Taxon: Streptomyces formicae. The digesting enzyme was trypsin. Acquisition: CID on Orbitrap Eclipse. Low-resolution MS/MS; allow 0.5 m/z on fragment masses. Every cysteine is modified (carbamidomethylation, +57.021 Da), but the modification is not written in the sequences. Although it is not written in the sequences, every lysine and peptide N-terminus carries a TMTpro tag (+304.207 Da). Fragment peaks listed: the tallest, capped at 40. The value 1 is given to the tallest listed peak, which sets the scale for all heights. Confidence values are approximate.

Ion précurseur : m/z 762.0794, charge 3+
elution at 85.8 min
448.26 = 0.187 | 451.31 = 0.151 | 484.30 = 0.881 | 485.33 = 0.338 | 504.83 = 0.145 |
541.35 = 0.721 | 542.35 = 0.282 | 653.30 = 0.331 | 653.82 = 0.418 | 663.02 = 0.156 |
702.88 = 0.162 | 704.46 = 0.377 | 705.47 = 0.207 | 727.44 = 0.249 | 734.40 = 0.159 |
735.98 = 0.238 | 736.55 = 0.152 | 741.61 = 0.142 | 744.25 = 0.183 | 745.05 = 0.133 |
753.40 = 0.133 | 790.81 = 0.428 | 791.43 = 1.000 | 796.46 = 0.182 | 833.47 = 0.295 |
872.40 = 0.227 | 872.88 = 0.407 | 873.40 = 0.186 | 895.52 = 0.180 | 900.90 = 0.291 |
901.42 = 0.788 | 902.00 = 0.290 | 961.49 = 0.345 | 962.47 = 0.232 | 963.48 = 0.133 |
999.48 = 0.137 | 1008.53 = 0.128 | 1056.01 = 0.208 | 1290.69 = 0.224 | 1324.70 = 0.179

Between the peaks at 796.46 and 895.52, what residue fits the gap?
The distance between the peaks is 99.06, which fits the residue mass of valine (V), 99.07.

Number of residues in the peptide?
Residue count: 18.

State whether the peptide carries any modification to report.
Yes, report oxidation on M2.

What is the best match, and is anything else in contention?
GM[+15.9949]STVVLDSIQEYGPVLR
Match probability: 99%

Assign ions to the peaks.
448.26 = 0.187 b6^2+ | 451.31 = 0.151 ? | 484.30 = 0.881 y4 | 485.33 = 0.338 y4 isotope | 504.83 = 0.145 b7^2+ |
541.35 = 0.721 y5 | 542.35 = 0.282 y5 isotope | 653.30 = 0.331 b10-18^2+ | 653.82 = 0.418 ? | 663.02 = 0.156 ? |
702.88 = 0.162 ? | 704.46 = 0.377 y6 | 705.47 = 0.207 y6 isotope | 727.44 = 0.249 ? | 734.40 = 0.159 ? |
735.98 = 0.238 y13-18^2+ | 736.55 = 0.152 ? | 741.61 = 0.142 ? | 744.25 = 0.183 ? | 745.05 = 0.133 ? |
753.40 = 0.133 ? | 790.81 = 0.428 b12^2+ | 791.43 = 1.000 ? | 796.46 = 0.182 b5 | 833.47 = 0.295 y7 |
872.40 = 0.227 ? | 872.88 = 0.407 b13^2+ | 873.40 = 0.186 ? | 895.52 = 0.180 b6 | 900.90 = 0.291 ? |
901.42 = 0.788 b14^2+ | 902.00 = 0.290 ? | 961.49 = 0.345 y8 | 962.47 = 0.232 y8 isotope | 963.48 = 0.133 ? |
999.48 = 0.137 b16^2+ | 1008.53 = 0.128 b7 | 1056.01 = 0.208 b17^2+ | 1290.69 = 0.224 ? | 1324.70 = 0.179 ?

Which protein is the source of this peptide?
PNPLA domain-containing protein (KY5_6746c, A0A291QJW7), residues 78 to 95.

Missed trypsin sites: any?
No missed sites.